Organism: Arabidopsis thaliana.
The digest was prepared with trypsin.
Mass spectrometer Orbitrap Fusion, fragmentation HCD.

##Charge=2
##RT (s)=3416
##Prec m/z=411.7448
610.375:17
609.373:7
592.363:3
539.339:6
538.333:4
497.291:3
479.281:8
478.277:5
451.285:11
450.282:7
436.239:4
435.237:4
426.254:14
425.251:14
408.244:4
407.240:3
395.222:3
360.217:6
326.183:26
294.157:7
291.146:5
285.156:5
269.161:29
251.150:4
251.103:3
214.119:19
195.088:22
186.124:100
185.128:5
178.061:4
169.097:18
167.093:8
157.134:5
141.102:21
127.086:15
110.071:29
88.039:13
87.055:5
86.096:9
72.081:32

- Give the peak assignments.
  269.16 → y2
326.18 → y3
425.25 → y4
538.33 → y5
609.37 → y6
214.12 → b2
285.16 → b3
251.15 → y2-18
407.24 → y4-18
87.06 → a1
186.12 → a2
157.13 → int(AL-28)
167.09 → int(GH-28)
185.13 → int(AL)
195.09 → int(GH)
294.16 → int(VGH)
72.08 → imm(V)
86.10 → imm(L/I)
110.07 → imm(H)

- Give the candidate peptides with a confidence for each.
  {"NVALVGHL": "99%"}

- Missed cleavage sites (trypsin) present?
  Missed cleavages: none.

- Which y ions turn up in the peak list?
  y2, y3, y4, y5 and y6.